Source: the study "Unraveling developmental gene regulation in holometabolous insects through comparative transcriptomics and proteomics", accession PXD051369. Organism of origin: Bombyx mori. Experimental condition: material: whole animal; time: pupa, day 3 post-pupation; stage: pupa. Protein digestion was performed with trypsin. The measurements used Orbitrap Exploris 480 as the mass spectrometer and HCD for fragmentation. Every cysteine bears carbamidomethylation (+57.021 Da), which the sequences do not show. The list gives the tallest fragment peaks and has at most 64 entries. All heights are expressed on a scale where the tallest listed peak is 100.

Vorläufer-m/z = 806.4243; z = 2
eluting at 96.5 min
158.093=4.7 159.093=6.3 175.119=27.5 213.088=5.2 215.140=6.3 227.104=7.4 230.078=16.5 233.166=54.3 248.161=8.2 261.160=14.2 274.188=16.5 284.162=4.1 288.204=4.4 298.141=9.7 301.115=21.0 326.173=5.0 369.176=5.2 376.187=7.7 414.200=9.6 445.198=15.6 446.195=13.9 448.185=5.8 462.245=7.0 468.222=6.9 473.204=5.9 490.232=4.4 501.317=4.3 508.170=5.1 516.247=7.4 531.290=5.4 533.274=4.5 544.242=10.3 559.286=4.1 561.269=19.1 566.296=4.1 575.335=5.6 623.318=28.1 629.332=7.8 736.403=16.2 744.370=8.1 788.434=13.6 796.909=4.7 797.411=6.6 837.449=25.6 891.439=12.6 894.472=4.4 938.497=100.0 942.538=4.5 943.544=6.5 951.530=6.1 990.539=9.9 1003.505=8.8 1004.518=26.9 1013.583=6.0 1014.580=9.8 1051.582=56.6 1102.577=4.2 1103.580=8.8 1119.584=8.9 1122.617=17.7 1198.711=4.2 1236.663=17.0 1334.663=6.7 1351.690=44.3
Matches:
* FIDNAITTIGYEVR	0.99
Modified residues: none | Elemental formula: C73H114N18O23 | Calculated mass: 1610.8304 Da | Matched intensity: 64% | Backbone bonds with an ion: 11 of 13 | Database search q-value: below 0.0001 | From protein: Aminopeptidase (101736750, I3VR76) | Species: Bombyx mori | Observed mass: 1610.834 Da | Order not fixed by the main ion series: F1-I2, Y11-E12
Assigned peaks: 938.497 -> y8 | 1051.582 -> y9 | 233.166 -> a2 | 1351.690 -> y12 | 623.318 -> y5 | 175.119 -> y1 | 837.449 -> y7 | 301.115 -> internal DNA | 561.269 -> b5 | 1122.617 -> y10 | 1236.663 -> y11 | 230.078 -> internal DN | 274.188 -> y2 | 736.403 -> y6 | 261.160 -> b2 | 544.242 -> b5-NH3 | 414.200 -> internal IDNA | 376.187 -> b3 | 1334.663 -> y12-NH3 | 215.140 -> internal IT | 473.204 -> b4-NH3 | 158.093 -> y1-NH3 | 533.274 -> a5 | 490.232 -> b4 | 566.296 -> y4